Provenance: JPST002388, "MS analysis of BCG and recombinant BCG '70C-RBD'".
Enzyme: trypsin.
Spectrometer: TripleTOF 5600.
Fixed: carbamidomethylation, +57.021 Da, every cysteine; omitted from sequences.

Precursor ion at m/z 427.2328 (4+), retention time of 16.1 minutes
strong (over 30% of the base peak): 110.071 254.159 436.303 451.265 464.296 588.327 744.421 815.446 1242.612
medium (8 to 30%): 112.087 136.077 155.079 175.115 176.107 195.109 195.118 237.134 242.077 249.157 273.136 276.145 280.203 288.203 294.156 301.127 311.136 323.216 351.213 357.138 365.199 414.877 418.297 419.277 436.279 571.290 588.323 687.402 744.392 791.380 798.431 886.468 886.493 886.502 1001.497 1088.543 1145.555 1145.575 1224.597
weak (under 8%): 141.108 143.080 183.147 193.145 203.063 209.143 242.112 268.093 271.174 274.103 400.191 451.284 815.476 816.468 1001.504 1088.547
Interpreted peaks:
| m/z | ion |
|---|---|
| 110.07 | imm H |
| 112.09 | imm R-NH3 |
| 136.08 | imm Y |
| 143.08 | internal AA |
| 237.13 | b2-NH3+ |
| 242.11 | internal PGS |
| 254.16 | b2+ |
| 271.17 | y2-NH3+ |
| 273.14 | internal HY-CO |
| 274.10 | internal SDA |
| 288.20 | y2+ |
| 294.16 | internal GVH |
| 301.13 | internal HY |
| 323.22 | a3+ |
| 351.21 | b3+ |
| 357.14 | internal PGSD |
| 414.88 | y12+++ |
| 436.30 | a4+ |
| 451.27 | y3+ |
| 464.30 | b4+ |
| 571.29 | y4-NH3+ |
| 588.33 | y4+ |
| 687.40 | y5+ |
| 744.42 | y6+ |
| 798.43 | y7-NH3+ |
| 815.45 | y7+ |
| 886.49 | y8+ |
| 1001.50 | y9+ |
| 1088.55 | y10+ |
| 1145.58 | y11+ |
| 1224.60 | y12-H2O+ |
| 1242.61 | y12+ |
Top candidate: RPPIPGSDAAGVHYLR - secure
Formula: C76H120N24O21; Monoisotopic mass: 1704.9060 Da; Mass error: -2.3 ppm; Share of listed intensity explained: 70%; Cleavages seen: 13 of 15; Neutral mass: 1704.902 Da